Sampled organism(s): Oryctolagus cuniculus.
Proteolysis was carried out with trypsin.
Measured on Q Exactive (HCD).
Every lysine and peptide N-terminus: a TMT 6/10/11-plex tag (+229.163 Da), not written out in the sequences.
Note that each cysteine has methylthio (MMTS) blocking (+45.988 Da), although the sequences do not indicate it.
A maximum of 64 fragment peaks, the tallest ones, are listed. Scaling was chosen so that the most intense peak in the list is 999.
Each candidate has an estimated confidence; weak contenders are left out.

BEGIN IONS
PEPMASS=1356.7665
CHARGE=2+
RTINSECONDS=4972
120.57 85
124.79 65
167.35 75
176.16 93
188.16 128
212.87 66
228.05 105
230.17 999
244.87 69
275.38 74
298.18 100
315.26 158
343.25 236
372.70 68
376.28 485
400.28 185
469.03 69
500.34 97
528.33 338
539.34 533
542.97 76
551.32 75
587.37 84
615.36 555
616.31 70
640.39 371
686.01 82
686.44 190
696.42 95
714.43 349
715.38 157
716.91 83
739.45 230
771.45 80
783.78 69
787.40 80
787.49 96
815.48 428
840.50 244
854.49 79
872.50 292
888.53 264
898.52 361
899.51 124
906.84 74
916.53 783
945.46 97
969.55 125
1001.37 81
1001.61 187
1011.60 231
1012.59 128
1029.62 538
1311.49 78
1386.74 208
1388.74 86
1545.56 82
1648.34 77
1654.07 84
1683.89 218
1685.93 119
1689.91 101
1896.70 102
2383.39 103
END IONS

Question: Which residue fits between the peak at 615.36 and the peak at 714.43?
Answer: Gap 99.07: valine (V), residue mass 99.07.

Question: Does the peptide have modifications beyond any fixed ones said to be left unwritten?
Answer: Modifications to report: none.

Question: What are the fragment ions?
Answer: whole tag = 230.17, internal PTV = 298.18, a1 = 315.26, b1 = 343.25, y1 = 376.28, b2 = 400.28, a3 = 500.34, b3 = 528.33, y2 = 539.34, a4 = 587.37, b4 = 615.36, internal PTVGFN = 616.31, y3 = 640.39, a5 = 686.44, b5-H2O = 696.42, b5 = 714.43, y4 = 739.45, a6 = 787.49, b6 = 815.48, y5 = 840.50, a7 = 888.53, b7-H2O = 898.52, b7-NH3 = 899.51, b7 = 916.53, y6 = 969.55, a8 = 1001.61, b8-H2O = 1011.60, b8-NH3 = 1012.59, b8 = 1029.62, y10 = 1386.74, y13 = 1683.89

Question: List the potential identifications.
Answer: LGQSVTTIPTVGFNVETVTYK 99%

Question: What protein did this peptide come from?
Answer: ADP-ribosylation factor 6 (ARF6, G1SFX7), residues 35 to 55.